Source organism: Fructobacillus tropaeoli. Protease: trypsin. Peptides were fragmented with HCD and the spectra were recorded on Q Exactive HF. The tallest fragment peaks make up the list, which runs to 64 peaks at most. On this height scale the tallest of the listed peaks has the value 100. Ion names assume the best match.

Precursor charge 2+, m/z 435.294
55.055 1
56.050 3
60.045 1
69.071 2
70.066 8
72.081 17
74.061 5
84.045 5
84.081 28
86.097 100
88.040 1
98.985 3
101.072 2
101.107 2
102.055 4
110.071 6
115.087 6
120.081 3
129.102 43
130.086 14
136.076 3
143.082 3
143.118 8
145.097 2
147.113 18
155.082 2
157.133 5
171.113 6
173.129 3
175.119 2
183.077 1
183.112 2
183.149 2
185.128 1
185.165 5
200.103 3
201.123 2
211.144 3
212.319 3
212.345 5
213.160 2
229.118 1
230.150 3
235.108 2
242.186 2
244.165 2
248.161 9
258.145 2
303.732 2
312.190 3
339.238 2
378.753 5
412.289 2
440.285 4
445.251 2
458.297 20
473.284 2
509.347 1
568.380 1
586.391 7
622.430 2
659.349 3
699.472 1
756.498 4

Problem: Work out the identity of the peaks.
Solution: 70.066 is P immonium, 74.061 is T immonium, 84.081 is K-NH3 immonium, 86.097 is L/I immonium, 101.107 is K immonium, 129.102 is y1-H2O, 130.086 is y1-NH3, 143.118 is a2, 147.113 is y1, 171.113 is b2, 183.149 is int. PI-CO, 211.144 is int. PI, 230.150 is y2-H2O, 242.186 is int. IK, 248.161 is y2, 312.190 is int. PIT, 339.238 is int. IKP, 378.753 is y7 2+, 412.289 is b4, 440.285 is y4-H2O, 458.297 is y4, 509.347 is b5, 568.380 is y5-H2O, 586.391 is y5, 622.430 is b6, 699.472 is y6, 756.498 is y7

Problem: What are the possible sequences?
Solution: LGIKPITK (very strong)

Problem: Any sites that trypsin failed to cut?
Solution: No missed cleavages.

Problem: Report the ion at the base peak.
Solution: m/z 86.097: L/I immonium, the immonium ion of leucine or isoleucine.